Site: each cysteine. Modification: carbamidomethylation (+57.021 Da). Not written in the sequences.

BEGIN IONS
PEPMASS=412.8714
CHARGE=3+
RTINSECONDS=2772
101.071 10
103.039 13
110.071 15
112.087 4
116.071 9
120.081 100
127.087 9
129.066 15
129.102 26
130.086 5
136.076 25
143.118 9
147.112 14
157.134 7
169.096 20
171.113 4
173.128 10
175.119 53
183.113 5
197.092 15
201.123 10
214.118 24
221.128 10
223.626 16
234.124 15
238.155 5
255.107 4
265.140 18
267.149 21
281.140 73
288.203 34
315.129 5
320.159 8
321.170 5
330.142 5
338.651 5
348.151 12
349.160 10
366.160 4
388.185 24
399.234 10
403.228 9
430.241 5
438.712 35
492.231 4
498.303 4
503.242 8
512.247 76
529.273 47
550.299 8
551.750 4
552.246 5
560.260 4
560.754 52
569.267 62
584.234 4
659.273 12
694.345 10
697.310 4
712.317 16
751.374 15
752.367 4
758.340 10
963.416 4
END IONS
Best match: VNFTVDDRDR (prob. 0.99)
Molecular formula: C51H81N17O19
Calculated monoisotopic mass: 1235.5895 Da
Bonds covered: 8 of 9
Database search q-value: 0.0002
Measured neutral mass: 1235.592 Da
Order not fixed by the main ion series: R8-D9
Marked peaks: y1 at 175.119 | y3++ at 223.626 | y4++ at 281.140 | y5++ at 338.651 | y6++ at 388.185 | y7++ at 438.712 | y8++ at 512.247 | y9++ at 569.267 | b2 at 214.118 | y5-NH3 at 659.273 | y5-NH3++ at 330.142 | y6-NH3 at 758.340 | y8-H2O++ at 503.242 | y9-H2O++ at 560.260 | y9-NH3++ at 560.754 | b2-NH3 at 197.092 | int. TV-CO at 173.128 | int. TV-H2O at 183.113 | int. TV at 201.123 | immonium R-NH3 at 112.087 | immonium F at 120.081

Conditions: Proteolytic enzyme: trypsin. Mass spectrometer: Q Exactive HF. Fragmentation method: HCD.